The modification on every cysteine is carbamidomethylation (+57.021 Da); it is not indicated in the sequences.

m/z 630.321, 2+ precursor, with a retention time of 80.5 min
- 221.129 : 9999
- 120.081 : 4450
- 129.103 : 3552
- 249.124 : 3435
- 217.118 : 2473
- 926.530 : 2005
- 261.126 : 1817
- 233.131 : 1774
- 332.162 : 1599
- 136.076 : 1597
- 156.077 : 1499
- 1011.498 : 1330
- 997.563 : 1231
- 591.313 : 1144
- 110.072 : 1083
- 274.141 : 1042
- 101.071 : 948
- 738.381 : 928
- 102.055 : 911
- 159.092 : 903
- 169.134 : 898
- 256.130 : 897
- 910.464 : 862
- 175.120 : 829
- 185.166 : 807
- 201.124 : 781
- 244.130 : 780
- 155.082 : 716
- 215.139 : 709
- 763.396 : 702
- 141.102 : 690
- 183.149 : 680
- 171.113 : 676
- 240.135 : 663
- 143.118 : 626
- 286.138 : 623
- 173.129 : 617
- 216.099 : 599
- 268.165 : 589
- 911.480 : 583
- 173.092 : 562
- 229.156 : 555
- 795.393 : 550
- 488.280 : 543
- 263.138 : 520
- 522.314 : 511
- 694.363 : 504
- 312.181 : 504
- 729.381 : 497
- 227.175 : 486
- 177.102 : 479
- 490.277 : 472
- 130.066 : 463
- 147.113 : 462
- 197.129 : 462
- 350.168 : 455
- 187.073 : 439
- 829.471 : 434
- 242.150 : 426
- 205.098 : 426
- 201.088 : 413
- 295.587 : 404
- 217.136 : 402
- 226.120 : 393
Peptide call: TFTFDKVFGPT (confidence 98%)
Modifications: none
Molecular formula: C61H86N12O17
Monoisotopic mass: 1258.6234 Da
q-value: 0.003
Source protein: Kinesin motor domain-containing protein (AXG93_4413s1040, A0A176W369)
Species: Marchantia polymorpha
Termini: one end was not made by the enzyme
Order not fixed by the main ion series: T1-F2, D5-F8, P10-T11
Labelled peaks:
mz,ion
102.055,y1-H2O
120.081,imm F
155.082,GP internal
177.102,FG-CO internal
205.098,FG internal
217.118,y2
221.129,a2
244.130,DK internal
249.124,b2
256.130,y3-H2O
274.141,y3
332.162,b3-H2O
350.168,b3
763.396,y7
910.464,y8
1011.498,y9

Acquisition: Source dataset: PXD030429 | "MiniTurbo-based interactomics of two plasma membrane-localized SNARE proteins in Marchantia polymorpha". Species sampled: Marchantia polymorpha. Digestion: trypsin. MS/MS on Q Exactive, fragmentation by HCD.